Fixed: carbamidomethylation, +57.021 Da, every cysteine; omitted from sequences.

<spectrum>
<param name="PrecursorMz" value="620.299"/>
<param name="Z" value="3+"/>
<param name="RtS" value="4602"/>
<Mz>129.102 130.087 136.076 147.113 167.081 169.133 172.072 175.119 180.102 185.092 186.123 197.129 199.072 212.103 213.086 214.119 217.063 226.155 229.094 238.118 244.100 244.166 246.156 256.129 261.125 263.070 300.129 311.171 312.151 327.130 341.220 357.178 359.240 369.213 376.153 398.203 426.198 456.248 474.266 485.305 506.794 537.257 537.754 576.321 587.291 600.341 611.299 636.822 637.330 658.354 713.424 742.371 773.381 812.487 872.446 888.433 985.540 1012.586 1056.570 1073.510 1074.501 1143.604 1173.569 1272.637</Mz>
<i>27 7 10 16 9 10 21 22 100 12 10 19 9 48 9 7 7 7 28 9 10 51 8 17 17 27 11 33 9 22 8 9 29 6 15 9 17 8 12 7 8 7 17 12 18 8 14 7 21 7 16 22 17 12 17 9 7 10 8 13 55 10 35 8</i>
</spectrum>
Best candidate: IM(ox)DPNVVGQ(deam)NHYDIAR (0.90) / IM(ox)DPNVVGQN(deam)HYDIAR (0.10)
The peaks do not settle the modification site.
PTMs: oxidation on M2 and deamidation on Q9; Theoretical neutral mass: 1857.8679 Da; Share of listed intensity explained: 37%; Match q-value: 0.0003; From protein: ATP synthase subunit beta, mitochondrial (atp-2, P46561); Species: Caenorhabditis elegans; Observed mass: 1857.875 Da
Explained peaks, assuming the first: 136.076: imm. Y; 175.119: y1; 197.129: b2-CH4SO; 246.156: y2; 261.125: b2; 311.171: internal PNV; 327.130: internal DPN; 359.240: y3; 376.153: b3; 426.198: internal DPNV; 474.266: y4; 537.754: y9 2+; 587.291: y10 2+; 636.822: y11 2+; 637.330: y5; 742.371: y13 2+; 888.433: y7; 1074.501: y9; 1173.569: y10; 1272.637: y11

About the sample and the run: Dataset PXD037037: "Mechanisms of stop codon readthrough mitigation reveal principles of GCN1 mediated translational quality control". Species listed for the study: Caenorhabditis elegans and Homo sapiens. enzyme=trypsin. The fragmentation method was HCD, and the measurements were made on Q Exactive HF.